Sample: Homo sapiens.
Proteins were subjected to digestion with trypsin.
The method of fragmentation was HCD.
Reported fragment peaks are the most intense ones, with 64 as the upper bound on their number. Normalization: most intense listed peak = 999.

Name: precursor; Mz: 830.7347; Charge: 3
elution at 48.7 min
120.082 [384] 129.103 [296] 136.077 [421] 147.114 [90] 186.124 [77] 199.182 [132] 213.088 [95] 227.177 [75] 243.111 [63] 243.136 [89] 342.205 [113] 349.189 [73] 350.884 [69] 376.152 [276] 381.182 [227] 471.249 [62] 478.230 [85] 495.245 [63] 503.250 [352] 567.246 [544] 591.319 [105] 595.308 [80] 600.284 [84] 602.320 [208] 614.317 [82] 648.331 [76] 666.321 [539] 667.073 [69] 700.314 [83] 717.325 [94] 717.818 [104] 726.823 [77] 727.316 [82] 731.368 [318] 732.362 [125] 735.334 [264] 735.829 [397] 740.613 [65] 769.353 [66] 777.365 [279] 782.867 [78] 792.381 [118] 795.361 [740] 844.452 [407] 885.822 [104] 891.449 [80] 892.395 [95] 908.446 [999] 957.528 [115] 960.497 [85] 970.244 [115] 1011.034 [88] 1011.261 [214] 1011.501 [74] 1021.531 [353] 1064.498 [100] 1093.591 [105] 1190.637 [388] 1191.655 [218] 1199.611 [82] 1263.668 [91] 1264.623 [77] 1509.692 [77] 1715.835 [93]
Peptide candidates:
1) YGKELGEDSTFGNALIEVGESM[+15.9949]K | 99%
PTMs: oxidation on M22 | Elemental formula: C107H168N26O40S | Theoretical neutral mass: 2489.1632 Da | Precursor error: +7.7 ppm | Share of listed intensity explained: 63% | Bond coverage: 11 of 22 | Precursor neutral mass: 2489.182 Da | Order taken from the database: Y1-K3, E7-A14, G19-E20, S21-M22
Labelled peaks: 908.446 y8; 795.361 y7; 567.246 y5; 666.321 y6; 136.077 Y immonium; 844.452 y8-CH4SO; 735.829 b14 2+ isotope; 120.082 F immonium; 1021.531 y9; 503.250 y5-CH4SO; 129.103 y1-H2O; 735.334 b14 2+; 381.182 y3; 602.320 y6-CH4SO; 199.182 LI-CO internal; 957.528 y9-CH4SO; 342.205 IEV internal; 591.319 b5; 147.114 y1; 243.136 EL internal; 478.230 b4; 782.867 b15-H2O 2+; 726.823 b14-NH3 2+; 186.124 GK internal; 648.331 b6; 227.177 LI internal; 349.189 b3; 243.111 GNA internal